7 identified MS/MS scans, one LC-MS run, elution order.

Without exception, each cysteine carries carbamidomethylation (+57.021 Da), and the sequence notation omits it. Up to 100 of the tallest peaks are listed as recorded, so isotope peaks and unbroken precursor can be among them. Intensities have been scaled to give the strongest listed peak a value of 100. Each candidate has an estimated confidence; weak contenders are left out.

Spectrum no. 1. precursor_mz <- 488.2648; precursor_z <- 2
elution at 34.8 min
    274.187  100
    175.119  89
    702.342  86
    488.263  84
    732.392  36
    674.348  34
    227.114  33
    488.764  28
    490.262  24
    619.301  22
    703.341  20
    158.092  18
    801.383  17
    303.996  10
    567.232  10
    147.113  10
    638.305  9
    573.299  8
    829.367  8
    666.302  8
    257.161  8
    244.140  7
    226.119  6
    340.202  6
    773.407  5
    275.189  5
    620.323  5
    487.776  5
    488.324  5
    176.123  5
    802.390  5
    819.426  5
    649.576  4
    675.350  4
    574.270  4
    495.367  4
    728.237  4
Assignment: SRIESEVR, 0.99
Elemental formula: C39H70N14O15 | Protein: Centromere/kinetochore protein zw10 homolog (ZW10, O43264) | Measured neutral mass: 974.515 Da
Matched peaks: {"158.092": "y1-17", "175.119": "y1", "176.123": "y1+i", "227.114": "b2-17", "244.140": "b2", "257.161": "y2-17", "274.187": "y2", "275.189": "y2+i", "340.202": "b3-17", "488.263": "precursor^2", "488.764": "precursor^2+i", "490.262": "y4", "573.299": "b5", "619.301": "y5", "674.348": "a6", "675.350": "a6+i", "702.342": "b6", "703.341": "b6+i", "732.392": "y6"}

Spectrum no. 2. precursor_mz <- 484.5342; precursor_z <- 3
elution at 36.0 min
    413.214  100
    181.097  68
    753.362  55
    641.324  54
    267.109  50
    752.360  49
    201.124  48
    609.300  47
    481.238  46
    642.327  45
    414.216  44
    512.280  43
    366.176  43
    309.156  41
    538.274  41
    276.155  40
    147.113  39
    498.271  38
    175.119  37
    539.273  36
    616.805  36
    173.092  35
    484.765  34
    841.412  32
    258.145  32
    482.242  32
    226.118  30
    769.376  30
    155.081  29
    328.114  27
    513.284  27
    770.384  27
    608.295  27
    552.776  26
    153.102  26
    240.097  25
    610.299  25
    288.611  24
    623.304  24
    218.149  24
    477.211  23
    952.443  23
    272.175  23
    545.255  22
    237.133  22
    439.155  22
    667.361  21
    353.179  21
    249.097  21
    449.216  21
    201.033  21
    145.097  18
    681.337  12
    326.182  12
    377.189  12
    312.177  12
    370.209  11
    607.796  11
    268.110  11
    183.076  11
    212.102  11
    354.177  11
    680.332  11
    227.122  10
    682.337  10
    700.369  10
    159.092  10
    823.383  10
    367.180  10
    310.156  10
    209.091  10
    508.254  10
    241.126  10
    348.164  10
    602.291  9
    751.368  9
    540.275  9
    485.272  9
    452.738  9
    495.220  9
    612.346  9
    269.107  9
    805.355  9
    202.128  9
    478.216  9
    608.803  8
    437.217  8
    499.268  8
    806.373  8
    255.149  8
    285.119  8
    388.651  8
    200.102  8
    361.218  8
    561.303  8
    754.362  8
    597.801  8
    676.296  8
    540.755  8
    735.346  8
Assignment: HDDAHAEMPDDAK, 0.90
Elemental formula: C58H86N18O24S | Protein: Nucleosome assembly protein 1-like 5 (NAP1L5, Q96NT1) | Measured neutral mass: 1450.581 Da
Matched peaks: {"147.113": "y1", "201.124": "y2-17", "202.128": "y2-17+i", "218.149": "y2", "288.611": "b5^2", "388.651": "b7^2", "439.155": "b4", "545.255": "y5", "676.296": "y6"}

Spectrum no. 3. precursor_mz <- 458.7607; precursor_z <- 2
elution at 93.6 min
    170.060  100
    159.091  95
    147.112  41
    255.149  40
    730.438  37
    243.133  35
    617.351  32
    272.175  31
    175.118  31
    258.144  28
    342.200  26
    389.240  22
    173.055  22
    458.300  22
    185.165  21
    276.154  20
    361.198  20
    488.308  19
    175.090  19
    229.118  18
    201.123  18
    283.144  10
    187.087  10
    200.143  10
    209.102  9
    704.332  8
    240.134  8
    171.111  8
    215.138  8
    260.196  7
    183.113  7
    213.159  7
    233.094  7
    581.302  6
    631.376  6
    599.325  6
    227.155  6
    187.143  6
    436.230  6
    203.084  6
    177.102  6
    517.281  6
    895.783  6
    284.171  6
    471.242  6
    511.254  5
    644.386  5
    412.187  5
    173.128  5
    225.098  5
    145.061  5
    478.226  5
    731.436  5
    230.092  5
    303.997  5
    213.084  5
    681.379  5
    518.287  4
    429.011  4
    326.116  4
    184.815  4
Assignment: WLEVLEK, 0.99
Elemental formula: C44H69N9O12 | Protein: Golgi-associated PDZ and coiled-coil motif-containing protein (GOPC, Q9HD26) | Measured neutral mass: 915.507 Da
Matched peaks: {"147.112": "y1", "159.091": "immonium W", "258.144": "y2-18", "272.175": "a2", "276.154": "y2", "342.200": "LEV internal", "389.240": "y3", "471.242": "EVLE internal", "488.308": "y4", "617.351": "y5", "730.438": "y6", "731.436": "y6+i"}

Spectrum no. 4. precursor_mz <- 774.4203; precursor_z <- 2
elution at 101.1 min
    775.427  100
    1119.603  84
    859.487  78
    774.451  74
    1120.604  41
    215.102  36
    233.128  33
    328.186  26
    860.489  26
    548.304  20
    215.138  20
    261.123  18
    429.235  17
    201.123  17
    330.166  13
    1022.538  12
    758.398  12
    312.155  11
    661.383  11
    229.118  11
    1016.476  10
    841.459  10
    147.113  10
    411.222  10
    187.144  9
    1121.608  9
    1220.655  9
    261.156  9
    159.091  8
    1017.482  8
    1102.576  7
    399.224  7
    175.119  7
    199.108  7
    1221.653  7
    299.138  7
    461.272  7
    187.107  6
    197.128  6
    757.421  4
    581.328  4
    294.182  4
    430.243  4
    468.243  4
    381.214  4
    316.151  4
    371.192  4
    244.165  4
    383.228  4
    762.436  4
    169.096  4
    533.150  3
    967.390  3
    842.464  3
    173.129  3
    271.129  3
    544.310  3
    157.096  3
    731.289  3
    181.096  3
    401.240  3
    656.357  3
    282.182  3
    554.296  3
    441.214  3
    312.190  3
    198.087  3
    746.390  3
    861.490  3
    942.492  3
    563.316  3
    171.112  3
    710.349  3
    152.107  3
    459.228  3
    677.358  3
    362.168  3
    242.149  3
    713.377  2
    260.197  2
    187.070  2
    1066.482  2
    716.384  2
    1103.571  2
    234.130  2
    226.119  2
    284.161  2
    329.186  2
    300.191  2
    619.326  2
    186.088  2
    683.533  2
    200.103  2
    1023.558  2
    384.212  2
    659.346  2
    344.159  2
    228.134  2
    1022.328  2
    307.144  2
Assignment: VDLTPYPTISSINK, 0.99
Elemental formula: C70H114N16O23 | Protein: Maleylacetoacetate isomerase (GSTZ1, O43708) | Measured neutral mass: 1546.826 Da
Matched peaks: {"147.113": "y1", "171.112": "TP-28 internal", "173.129": "IS-28 internal", "181.096": "TP-18 internal", "187.107": "a2", "187.144": "LT-28 internal", "197.128": "LT-18 internal", "199.108": "TP internal", "201.123": "IS internal", "215.102": "b2", "215.138": "LT internal", "228.134": "IN internal", "229.118": "DL internal", "233.128": "PY-28 internal", "234.130": "PY-28 internal+i", "261.123": "PY internal", "261.156": "y2", "294.182": "LTP-18 internal", "300.191": "a3", "312.155": "DLT-18 internal", "312.190": "LTP internal", "328.186": "b3", "329.186": "b3+i", "330.166": "DLT internal", "344.159": "TPY-18 internal", "362.168": "TPY internal", "399.224": "PTIS internal", "401.240": "a4", "411.222": "b4-18", "429.235": "b4", "461.272": "y4", "548.304": "y5", "661.383": "y6", "762.436": "y7", "859.487": "y8", "860.489": "y8+i", "861.490": "y8+2i", "1022.538": "y9", "1102.576": "y10-17", "1103.571": "y10-17+i", "1119.603": "y10", "1120.604": "y10+i", "1121.608": "y10+2i", "1220.655": "y11", "1221.653": "y11+i"}

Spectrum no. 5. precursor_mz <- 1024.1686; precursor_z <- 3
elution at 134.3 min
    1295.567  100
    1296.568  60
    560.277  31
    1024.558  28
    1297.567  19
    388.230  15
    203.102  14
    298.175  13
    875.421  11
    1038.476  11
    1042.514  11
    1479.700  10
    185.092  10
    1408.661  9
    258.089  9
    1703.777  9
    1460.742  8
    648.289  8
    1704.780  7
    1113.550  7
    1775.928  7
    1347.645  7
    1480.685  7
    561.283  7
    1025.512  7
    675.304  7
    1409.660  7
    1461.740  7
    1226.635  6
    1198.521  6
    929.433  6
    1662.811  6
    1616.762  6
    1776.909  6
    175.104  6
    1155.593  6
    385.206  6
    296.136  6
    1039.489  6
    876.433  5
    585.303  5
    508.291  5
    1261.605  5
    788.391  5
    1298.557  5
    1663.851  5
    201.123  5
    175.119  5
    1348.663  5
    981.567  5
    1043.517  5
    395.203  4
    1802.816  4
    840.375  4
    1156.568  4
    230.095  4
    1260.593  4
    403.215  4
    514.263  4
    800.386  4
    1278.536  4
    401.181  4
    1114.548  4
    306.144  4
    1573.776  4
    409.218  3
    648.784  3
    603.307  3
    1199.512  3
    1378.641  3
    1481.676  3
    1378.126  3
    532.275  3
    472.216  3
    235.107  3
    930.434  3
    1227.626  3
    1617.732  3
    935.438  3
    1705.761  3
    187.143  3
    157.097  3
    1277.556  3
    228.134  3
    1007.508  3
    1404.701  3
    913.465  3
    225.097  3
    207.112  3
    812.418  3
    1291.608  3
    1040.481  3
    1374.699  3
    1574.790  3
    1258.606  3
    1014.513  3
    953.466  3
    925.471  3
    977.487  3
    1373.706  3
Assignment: TTISFALEEYLVSHAIPCYSLDGDNVR, 0.99
Elemental formula: C136H208N34O45S | Protein: Bifunctional 3'-phosphoadenosine 5'-phosphosulfate synthase 2 (PAPSS2, O95340) | Measured neutral mass: 3069.484 Da
Matched peaks: {"175.119": "y1", "185.092": "b2-18", "201.123": "IS internal", "203.102": "b2", "207.112": "SF-28 internal", "225.097": "SH internal", "230.095": "PC-28 internal", "235.107": "SF internal", "258.089": "PC internal", "296.136": "SHA internal", "298.175": "b3-18", "306.144": "SFA internal", "385.206": "b4-18", "388.230": "y3", "395.203": "VSHA internal", "403.215": "b4", "409.218": "SHAI internal", "532.275": "b5-18", "560.277": "y5", "561.283": "y5+i", "603.307": "b6-18", "648.289": "y11^2", "675.304": "y6", "788.391": "y7", "875.421": "y8", "1038.476": "y9", "1198.521": "y10", "1277.556": "y11-18", "1278.536": "y11-17", "1295.567": "y11", "1296.568": "y11+i", "1297.567": "y11+2i", "1378.126": "y24^2", "1408.661": "y12", "1409.660": "y12+i", "1479.700": "y13", "1573.776": "b14-18", "1574.790": "b14-18+i", "1616.762": "y14", "1662.811": "b15", "1703.777": "y15", "1704.780": "y15+i", "1775.928": "b16", "1802.816": "y16"}

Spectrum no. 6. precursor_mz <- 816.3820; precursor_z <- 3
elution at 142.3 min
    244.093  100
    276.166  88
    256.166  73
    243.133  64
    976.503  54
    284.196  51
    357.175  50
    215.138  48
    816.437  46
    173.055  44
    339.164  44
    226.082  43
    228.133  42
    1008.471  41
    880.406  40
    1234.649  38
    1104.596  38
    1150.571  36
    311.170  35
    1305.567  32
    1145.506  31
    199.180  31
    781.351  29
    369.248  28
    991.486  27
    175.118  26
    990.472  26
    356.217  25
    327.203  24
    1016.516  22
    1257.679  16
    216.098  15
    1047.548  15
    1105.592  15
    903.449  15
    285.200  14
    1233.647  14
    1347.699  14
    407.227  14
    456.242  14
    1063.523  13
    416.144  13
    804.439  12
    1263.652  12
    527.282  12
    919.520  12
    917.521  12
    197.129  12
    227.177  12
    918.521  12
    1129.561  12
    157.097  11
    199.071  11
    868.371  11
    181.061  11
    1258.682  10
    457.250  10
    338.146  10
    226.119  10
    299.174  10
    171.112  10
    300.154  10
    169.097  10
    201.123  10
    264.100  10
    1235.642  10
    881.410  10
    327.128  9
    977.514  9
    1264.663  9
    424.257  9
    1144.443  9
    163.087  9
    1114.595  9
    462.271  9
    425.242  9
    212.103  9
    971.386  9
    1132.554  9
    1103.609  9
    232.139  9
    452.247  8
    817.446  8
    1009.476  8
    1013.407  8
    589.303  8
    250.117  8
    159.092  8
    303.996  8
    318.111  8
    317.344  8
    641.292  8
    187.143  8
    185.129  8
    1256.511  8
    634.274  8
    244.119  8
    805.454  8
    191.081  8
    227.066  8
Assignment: ENLIELMADICHQVFNEDTR, 0.99
Elemental formula: C103H163N29O36S2 | Protein: Serine-protein kinase ATM (ATM, Q13315) | Measured neutral mass: 2446.124 Da
Matched peaks: {"175.118": "y1", "216.098": "a2", "226.082": "b2-18", "227.066": "b2-17", "244.093": "b2", "276.166": "y2", "300.154": "ADI internal", "318.111": "MAD internal", "339.164": "b3-18", "356.217": "LIE internal", "357.175": "b3", "452.247": "b4-18", "634.274": "y5", "781.351": "y6", "868.371": "y14^2", "880.406": "y7", "881.410": "y7+i", "990.472": "y8-18", "1008.471": "y8", "1009.476": "y8+i", "1305.567": "y10"}

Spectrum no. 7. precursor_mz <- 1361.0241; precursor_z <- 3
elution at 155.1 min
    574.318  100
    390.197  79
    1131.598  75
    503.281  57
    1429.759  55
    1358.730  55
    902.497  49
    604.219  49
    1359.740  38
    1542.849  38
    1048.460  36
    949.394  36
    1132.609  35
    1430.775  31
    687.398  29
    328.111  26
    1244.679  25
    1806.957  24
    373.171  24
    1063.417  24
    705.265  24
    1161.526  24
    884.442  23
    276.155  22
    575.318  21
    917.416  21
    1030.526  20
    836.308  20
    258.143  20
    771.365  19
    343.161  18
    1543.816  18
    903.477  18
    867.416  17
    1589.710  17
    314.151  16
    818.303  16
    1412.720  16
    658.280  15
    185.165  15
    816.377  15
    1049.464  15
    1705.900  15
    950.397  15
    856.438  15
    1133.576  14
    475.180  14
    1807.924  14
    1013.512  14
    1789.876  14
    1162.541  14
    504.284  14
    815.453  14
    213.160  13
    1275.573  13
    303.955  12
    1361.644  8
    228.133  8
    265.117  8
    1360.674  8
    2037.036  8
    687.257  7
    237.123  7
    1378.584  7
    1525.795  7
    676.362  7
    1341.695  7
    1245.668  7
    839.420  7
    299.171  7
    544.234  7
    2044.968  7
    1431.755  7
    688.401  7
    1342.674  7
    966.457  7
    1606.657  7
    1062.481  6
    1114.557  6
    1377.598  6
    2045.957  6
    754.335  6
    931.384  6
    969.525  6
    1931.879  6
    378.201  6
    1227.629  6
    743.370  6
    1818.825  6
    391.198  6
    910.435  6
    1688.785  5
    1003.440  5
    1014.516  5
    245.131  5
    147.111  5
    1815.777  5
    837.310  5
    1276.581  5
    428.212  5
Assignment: IVPDDFETMLNSNINDLLMVTYLANLTQSQIALNEK, 0.99
Elemental formula: C179H290N44O60S2 | Protein: Eukaryotic translation initiation factor 3 subunit F (EIF3F, O00303) | Measured neutral mass: 4080.050 Da
Matched peaks: {"147.111": "y1", "185.165": "a2", "213.160": "b2", "228.133": "LN internal", "237.123": "TY-28 internal", "245.131": "ML internal", "258.143": "y2-18", "265.117": "TY internal", "276.155": "y2", "299.171": "LAN internal", "328.111": "PDD internal", "343.161": "IND internal", "373.171": "y3-17", "378.201": "TYL internal", "390.197": "y3", "391.198": "y3+i", "428.212": "ALNE internal", "475.180": "PDDF internal", "503.281": "y4", "504.284": "y4+i", "574.318": "y5", "575.318": "y5+i", "604.219": "PDDFE internal", "687.398": "y6", "688.401": "y6+i", "705.265": "PDDFET internal", "815.453": "y7", "816.377": "b7", "902.497": "y8", "917.416": "b8", "1013.512": "y9-17", "1014.516": "y9-17+i", "1048.460": "b9", "1049.464": "b9+i", "1114.557": "y10-17", "1131.598": "y10", "1132.609": "y10+i", "1161.526": "b10", "1227.629": "y11-17", "1244.679": "y11", "1275.573": "b11", "1276.581": "b11+i", "1341.695": "y12-17", "1358.730": "y12", "1359.740": "y12+i", "1412.720": "y13-17", "1429.759": "y13", "1525.795": "y14-17", "1542.849": "y14", "1705.900": "y15", "1806.957": "y16", "1818.825": "b16", "1931.879": "b17", "2037.036": "y18", "2044.968": "b18", "2045.957": "b18+i"}

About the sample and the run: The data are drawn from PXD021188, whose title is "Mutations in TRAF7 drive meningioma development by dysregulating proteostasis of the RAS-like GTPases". organism=Homo sapiens. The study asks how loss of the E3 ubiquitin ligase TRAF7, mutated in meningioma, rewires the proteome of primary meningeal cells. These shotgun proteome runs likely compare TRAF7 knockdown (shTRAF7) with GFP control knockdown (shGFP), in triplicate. Conditions of this sample: material: primary meningeal cells; extract: tryptic digest, total proteome. The digest was prepared with trypsin. Spectra from Q Exactive HF.